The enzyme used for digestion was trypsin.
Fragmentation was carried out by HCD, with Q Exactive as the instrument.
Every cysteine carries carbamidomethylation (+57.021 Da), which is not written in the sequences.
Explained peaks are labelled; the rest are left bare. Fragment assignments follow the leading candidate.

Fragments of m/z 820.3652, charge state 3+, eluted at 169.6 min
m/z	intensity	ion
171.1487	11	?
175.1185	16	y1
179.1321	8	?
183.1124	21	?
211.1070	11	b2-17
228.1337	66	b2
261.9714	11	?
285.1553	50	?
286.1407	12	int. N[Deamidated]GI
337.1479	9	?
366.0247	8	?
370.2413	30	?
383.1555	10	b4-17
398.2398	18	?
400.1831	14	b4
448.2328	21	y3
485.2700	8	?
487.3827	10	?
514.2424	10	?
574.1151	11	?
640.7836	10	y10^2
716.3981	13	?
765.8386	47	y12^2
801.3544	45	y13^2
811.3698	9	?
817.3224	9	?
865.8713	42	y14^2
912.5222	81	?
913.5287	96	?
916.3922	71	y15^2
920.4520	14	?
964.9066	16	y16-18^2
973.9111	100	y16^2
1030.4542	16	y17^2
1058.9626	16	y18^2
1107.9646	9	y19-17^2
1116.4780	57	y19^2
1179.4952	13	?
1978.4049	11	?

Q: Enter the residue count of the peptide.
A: It contains 21 residues.

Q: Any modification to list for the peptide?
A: Yes, deamidation on N3.

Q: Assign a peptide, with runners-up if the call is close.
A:
1) LNN[Deamidated]GIDTEASYPYEGRDDICR | almost certain, 99%

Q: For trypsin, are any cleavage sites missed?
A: 1 missed: after R16.

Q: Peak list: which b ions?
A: b2 and b4.

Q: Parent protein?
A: Cathepsin L (TRIADDRAFT_35658, B3RS81, Trichoplax adhaerens), residues 187 to 207.

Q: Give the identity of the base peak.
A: The ion y16^2 accounts for m/z 973.9111: the last 16 residues (DTEASYPYEGRDDICR), charge 2+.